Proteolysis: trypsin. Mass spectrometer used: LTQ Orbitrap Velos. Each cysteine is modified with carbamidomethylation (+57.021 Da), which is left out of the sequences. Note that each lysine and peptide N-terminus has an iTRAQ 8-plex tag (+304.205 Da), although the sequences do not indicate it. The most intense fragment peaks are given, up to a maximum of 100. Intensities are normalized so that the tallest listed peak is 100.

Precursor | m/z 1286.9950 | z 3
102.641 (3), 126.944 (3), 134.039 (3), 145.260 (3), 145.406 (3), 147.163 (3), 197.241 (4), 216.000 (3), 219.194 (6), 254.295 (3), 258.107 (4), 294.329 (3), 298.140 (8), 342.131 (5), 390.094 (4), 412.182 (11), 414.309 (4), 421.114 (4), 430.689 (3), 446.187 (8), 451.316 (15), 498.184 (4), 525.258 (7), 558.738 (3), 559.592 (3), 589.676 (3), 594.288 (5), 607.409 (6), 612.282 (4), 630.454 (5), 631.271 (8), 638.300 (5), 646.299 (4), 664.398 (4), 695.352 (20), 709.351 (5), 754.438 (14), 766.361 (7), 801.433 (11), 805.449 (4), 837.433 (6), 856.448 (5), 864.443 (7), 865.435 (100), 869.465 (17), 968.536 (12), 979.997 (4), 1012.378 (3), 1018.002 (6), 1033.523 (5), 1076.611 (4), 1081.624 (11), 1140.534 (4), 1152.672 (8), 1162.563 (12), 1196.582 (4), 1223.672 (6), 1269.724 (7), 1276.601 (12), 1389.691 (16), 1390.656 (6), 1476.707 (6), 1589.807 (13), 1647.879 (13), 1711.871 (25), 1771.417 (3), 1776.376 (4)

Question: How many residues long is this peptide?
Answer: 31 residues long.

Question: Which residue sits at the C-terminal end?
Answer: Lysine, symbol K.

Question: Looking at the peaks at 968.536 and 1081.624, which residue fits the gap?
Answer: Observed 113.088, residue mass 113.084, matched to leucine or isoleucine (L/I).

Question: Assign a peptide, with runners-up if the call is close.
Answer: AM[Oxidation]DAGVPAENISLSTQELPEDFAALVDM[Oxidation]GVK
Estimated confidence: 99%

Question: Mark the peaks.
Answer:
451.316: y1
607.409: y3
754.438: y4
869.465: y5
968.536: y6
1081.624: y7
1152.672: y8
1223.672: y9
1711.871: y13
856.448: y13++
638.300: b3
709.351: b4
766.361: b5
865.435: b6
1033.523: b8
1162.563: b9
1276.601: b10
1389.691: b11
1476.707: b12
1589.807: b13
1647.879: y13-CH4SO
801.433: b6-CH4SO
258.107: internal QE
298.140: internal PAE
412.182: internal PAEN
446.187: internal STQE
631.271: internal PEDFAA

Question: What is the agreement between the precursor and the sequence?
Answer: The deviation from the calculated m/z of 1286.9916 is +2.7 ppm.